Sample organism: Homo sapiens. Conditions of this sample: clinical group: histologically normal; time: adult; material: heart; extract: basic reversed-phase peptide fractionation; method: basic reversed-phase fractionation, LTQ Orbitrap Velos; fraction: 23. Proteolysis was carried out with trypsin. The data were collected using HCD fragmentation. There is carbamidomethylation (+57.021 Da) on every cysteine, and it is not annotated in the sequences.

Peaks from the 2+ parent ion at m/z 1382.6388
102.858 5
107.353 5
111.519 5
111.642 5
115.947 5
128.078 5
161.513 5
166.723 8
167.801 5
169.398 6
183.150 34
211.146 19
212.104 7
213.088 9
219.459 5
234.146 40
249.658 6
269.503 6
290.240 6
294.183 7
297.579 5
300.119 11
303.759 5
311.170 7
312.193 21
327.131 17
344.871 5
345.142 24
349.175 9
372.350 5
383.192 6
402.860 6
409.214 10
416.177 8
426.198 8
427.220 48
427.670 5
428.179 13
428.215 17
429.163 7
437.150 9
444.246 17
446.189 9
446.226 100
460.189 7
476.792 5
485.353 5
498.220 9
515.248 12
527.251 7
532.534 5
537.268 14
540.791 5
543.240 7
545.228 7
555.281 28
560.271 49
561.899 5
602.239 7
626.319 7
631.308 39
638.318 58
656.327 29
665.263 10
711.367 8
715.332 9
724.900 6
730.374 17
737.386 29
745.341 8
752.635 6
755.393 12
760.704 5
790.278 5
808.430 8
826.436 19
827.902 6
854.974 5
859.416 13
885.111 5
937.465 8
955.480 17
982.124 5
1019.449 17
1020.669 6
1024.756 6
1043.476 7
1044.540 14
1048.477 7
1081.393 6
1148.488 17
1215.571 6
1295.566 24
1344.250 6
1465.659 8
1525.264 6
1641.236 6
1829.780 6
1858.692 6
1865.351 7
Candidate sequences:
- PLTDQTVAESQEAVFECEVANPDSK, probability 99%
PTMs: only the fixed ones; Elemental formula: C116H182N30O46S; Calculated mass: 2763.2545 Da; Error: +3.1 ppm; Source protein: Titin (TTN, Q8WZ42); Taxon: Homo sapiens
Peak annotations: y2 (234.146), y3 (349.175), y4 (446.226), y5 (560.271), y6 (631.308), y7 (730.374), y8 (859.416), y9 (1019.449), y10 (1148.488), y11 (1295.566), y13 (1465.659), b2 (211.146), b3 (312.193), b4 (427.220), b5 (555.281), b6 (656.327), b7 (755.393), b8 (826.436), b9 (955.480), y4-H2O (428.215), y5-NH3 (543.240), b3-H2O (294.183), b4-H2O (409.214), b5-H2O (537.268), b6-H2O (638.318), b7-H2O (737.386), b8-H2O (808.430), b9-H2O (937.465), a2 (183.150), NP internal (212.104), PD internal (213.088), PDS internal (300.119), NPD internal (327.131), TDQ internal (345.142), AESQ internal (416.177), FEC internal (437.150), TDQT internal (446.189), CEVA internal (460.189)